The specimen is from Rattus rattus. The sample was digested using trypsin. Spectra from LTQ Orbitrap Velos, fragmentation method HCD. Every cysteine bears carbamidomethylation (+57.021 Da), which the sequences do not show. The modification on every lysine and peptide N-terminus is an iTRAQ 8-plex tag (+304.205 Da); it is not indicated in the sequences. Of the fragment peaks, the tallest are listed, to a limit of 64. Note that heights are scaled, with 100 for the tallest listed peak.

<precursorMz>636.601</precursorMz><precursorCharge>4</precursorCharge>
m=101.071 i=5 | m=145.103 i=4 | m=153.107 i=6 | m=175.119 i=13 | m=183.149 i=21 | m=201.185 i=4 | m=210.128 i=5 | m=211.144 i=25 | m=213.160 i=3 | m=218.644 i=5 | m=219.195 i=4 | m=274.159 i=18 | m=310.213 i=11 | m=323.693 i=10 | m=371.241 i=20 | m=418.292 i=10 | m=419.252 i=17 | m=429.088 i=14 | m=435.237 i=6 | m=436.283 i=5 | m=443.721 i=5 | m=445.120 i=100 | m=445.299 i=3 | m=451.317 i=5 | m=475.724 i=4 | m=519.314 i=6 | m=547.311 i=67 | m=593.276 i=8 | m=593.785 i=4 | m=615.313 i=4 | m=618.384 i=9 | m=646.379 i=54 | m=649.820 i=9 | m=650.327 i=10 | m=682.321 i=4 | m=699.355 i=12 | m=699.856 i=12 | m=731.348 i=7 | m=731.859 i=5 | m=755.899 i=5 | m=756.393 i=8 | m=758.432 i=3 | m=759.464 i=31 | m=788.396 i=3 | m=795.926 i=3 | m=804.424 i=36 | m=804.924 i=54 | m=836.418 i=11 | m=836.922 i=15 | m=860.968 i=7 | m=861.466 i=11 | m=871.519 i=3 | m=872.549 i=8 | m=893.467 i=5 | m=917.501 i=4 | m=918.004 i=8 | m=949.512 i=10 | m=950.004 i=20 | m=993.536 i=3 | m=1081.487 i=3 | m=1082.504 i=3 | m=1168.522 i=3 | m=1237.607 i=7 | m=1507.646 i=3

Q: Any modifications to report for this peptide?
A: Yes, this peptide has oxidation on M18.

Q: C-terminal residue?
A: The residue is arginine (R).

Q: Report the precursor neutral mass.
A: The calculation (m/z − 1.00728) × 4 returns 2542.375 Da.

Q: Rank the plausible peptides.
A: NQVIIPLVLSPDRDEDLM[+15.9949]R [secure, 99%]

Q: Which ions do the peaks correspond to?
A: 175.119 [y1 +R]; 435.237 [y3 +LM[+15.9949]]; 475.724 [y7²⁺]; 731.348 [y12²⁺]; 836.418 [y14²⁺ +PL]; 949.512 [y16²⁺ +II]; 419.252 [b1 +N]; 547.311 [b2 +Q]; 646.379 [b3 +V]; 759.464 [b4 +I]; 872.549 [b5 +I]; 371.241 [y3-CH4SO]; 615.313 [y5-CH4SO]; 443.721 [y7-CH4SO²⁺]; 699.355 [y12-CH4SO²⁺]; 804.424 [y14-CH4SO²⁺]; 917.501 [y16-CH4SO²⁺]; 519.314 [a2]; 618.384 [a3]; 310.213 [int(PLV)]; 101.071 [imm Q]; 699.856 [y12-CH4SO²⁺ isotope]; 731.859 [y12²⁺ isotope]; 804.924 [y14-CH4SO²⁺ isotope]; 836.922 [y14²⁺ isotope]; 918.004 [y16-CH4SO²⁺ isotope]; 950.004 [y16²⁺ isotope]

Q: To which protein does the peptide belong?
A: Mediator of RNA polymerase II transcription subunit 8 (Med8, A0A8I6AU03, Rattus norvegicus), residues 73 to 91; the same sequence is also encoded elsewhere (other genes: 1).

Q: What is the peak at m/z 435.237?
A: m/z 435.237 represents y3, namely the last 3 residues (LMR), charge 1+.